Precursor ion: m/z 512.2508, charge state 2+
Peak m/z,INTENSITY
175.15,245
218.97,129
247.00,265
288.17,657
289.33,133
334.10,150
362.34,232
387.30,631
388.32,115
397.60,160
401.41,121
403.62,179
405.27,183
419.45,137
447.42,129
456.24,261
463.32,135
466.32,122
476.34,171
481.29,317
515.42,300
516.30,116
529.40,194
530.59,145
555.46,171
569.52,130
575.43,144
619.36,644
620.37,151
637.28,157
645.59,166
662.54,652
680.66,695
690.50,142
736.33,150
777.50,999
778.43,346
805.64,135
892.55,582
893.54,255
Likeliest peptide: MDDFQVLR - 99%
Modifications: none | Formula: C44H70N12O14S | Calculated mass: 1022.4855 Da | Bond coverage: 7 of 7 | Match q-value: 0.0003 | Order taken from the database: none
Interpreted peaks: 175.15 y1 | 247.00 b2 | 288.17 y2 | 334.10 a3 | 387.30 y3 | 388.32 y3 13C | 515.42 y4 | 516.30 y4 13C | 637.28 b5 | 662.54 y5 | 736.33 b6 | 777.50 y6 | 778.43 y6 13C | 892.55 y7 | 893.54 y7 13C

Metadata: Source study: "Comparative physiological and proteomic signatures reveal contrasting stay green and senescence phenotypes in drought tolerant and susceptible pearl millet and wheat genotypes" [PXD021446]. Species listed for the study: Triticum aestivum and [Pennisetum] glaucum subsp. monodii. The sample: extract: total protein, SDS-PAGE pre-fractionated, in-gel tryptic digest. Digestion of the proteins employed trypsin. Spectra were acquired by CID fragmentation; the instrument was LTQ Orbitrap Elite. Fragments were measured at unit resolution, so match them within 0.5 m/z.